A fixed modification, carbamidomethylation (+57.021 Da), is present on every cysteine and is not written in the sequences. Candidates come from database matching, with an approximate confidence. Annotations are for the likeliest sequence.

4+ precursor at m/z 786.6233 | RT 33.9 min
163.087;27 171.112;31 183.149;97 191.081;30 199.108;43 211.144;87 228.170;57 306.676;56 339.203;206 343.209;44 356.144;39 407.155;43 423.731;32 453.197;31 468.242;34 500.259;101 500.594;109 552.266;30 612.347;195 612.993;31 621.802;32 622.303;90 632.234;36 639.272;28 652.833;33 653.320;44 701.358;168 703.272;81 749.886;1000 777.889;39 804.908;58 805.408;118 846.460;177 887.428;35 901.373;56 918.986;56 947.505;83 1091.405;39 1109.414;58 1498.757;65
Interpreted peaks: {"y3": 343.209, "y6": 612.347, "y6²⁺": 306.676, "y8": 846.460, "y8²⁺": 423.731, "y9": 947.505, "y12²⁺": 652.833, "y13²⁺": 701.358, "y14": 1498.757, "y14²⁺": 749.886, "y14³⁺": 500.259, "y17²⁺": 918.986, "y17³⁺": 612.993, "b3": 407.155, "b11": 1109.414, "y15-H2O²⁺": 804.908, "y15-NH3²⁺": 805.408, "b11-H2O": 1091.405, "internal PT-CO": 171.112, "internal PL-CO": 183.149, "internal PT": 199.108, "internal PL": 211.144, "internal PLQ": 339.203, "internal PEE": 356.144, "internal PPEE": 453.197, "internal PPEEV": 552.266, "y14³⁺ M+1": 500.594}
Putative peptide: ESW[+3.9949]PGM[+15.9949]GSGEAPTPLQPPEEVTPHPATPAR
Probability correct: 30%
Other candidates: ESW[+3.9949]P[+15.9949]GMGSGEAPTPLQPPEEVTPHPATPAR, probability 10%

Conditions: Organism of origin: Homo sapiens. Sample details: material: purified recombinant KIF1C-GFP; treatment: none (KIF1C alone); salt: 150 mM NaCl. Proteolysis was carried out with trypsin. Acquisition instrument: Orbitrap Fusion.